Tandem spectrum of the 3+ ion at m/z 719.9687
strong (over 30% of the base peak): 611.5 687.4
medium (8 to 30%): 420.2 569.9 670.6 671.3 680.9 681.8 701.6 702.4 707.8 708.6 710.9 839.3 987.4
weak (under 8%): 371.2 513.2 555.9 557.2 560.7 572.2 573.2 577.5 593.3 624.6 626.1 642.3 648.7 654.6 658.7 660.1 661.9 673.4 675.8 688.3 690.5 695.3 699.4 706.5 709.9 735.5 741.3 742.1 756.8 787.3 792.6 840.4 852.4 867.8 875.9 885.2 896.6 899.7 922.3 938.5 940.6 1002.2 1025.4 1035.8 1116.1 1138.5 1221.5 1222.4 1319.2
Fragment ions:
* 557.2 = y4+
* 671.3 = y5+ +N
* 987.4 = y17++
* 896.6 = b9+
* 1025.4 = b10+ +E
* 513.2 = b10++
* 1138.5 = b11+ +L
* 569.9 = b11++
* 741.3 = y7-H3PO4+
* 371.2 = y7-H3PO4++
* 922.3 = y8-H3PO4+
* 938.5 = y17-H3PO4++
* 695.3 = b14-H3PO4++
* 611.5 = b12-H3PO4++ or y11-H3PO4++
* 839.3 = y7+ or b8+
* 687.4 = p-H3PO4+++
What it could be: {"SPPREGSQGELT[+79.9663]PANS[+79.9663]QSR": 0.55, "SPPREGSQGELT[+79.9663]PANSQS[+79.9663]R": 0.35}
Source protein: COP9 signalosome complex subunit 1 (Gps1, Q99LD4)
Position in protein: 448-466
Neutral mass: 2156.884 Da

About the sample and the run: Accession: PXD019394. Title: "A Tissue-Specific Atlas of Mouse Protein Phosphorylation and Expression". Origin (species): Mus musculus. Sample conditions: run type: fraction series; material: testis; extract: phosphopeptides, SCX-IMAC enrichment; fraction: 6. Proteins were proteolysed with trypsin. The peptide ions were fragmented by CID; the mass spectrometer was LTQ Orbitrap. Fragment m/z values are accurate only to about 0.5.